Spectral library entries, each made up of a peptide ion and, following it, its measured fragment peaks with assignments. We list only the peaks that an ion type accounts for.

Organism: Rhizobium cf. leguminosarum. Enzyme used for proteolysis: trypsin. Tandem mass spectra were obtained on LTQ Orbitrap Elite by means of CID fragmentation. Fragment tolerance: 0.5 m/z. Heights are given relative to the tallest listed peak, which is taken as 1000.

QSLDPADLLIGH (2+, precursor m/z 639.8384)
m/z: 312.0 Int.: 17 b3-NH3
m/z: 326.1 Int.: 35 y3
m/z: 329.1 Int.: 23 b3
m/z: 418.1 Int.: 108 y8++
m/z: 426.2 Int.: 57 b4-H2O
m/z: 427.0 Int.: 69 b4-NH3
m/z: 439.2 Int.: 55 y4
m/z: 444.1 Int.: 39 b4
m/z: 524.1 Int.: 23 b5-NH3
m/z: 552.3 Int.: 60 y5
m/z: 594.2 Int.: 21 b6-H2O
m/z: 595.2 Int.: 32 b6-NH3
m/z: 630.8 Int.: 1000 precursor-H2O++
m/z: 667.3 Int.: 58 y6
m/z: 709.2 Int.: 26 b7-H2O
m/z: 738.4 Int.: 26 y7
m/z: 823.3 Int.: 31 b8-NH3
m/z: 835.4 Int.: 366 y8
m/z: 836.4 Int.: 80 y8 M+1
m/z: 936.4 Int.: 46 b9-NH3
m/z: 950.4 Int.: 73 y9
m/z: 1048.5 Int.: 23 b10-H2O
m/z: 1049.5 Int.: 38 b10-NH3
m/z: 1063.5 Int.: 41 y10
How sure: 99%

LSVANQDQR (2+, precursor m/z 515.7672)
m/z: 286.0 Int.: 51 y2-NH3
m/z: 300.0 Int.: 78 b3
m/z: 303.0 Int.: 368 y2
m/z: 343.1 Int.: 48 a4
m/z: 353.1 Int.: 43 b4-H2O
m/z: 371.1 Int.: 108 b4
m/z: 415.6 Int.: 563 y7++
m/z: 418.0 Int.: 167 y3
m/z: 459.1 Int.: 156 y8++
m/z: 485.2 Int.: 125 b5
m/z: 506.7 Int.: 1000 precursor-H2O++
m/z: 529.1 Int.: 46 y4-NH3
m/z: 546.2 Int.: 193 y4
m/z: 596.2 Int.: 78 b6-NH3
m/z: 660.2 Int.: 579 y5
m/z: 661.2 Int.: 167 y5 M+1
m/z: 728.3 Int.: 285 b7
m/z: 729.2 Int.: 72 b7 M+1
m/z: 731.2 Int.: 596 y6
m/z: 732.3 Int.: 193 y6 M+1
m/z: 830.4 Int.: 250 y7
m/z: 831.4 Int.: 80 y7 M+1
m/z: 917.4 Int.: 92 y8
How sure: 99%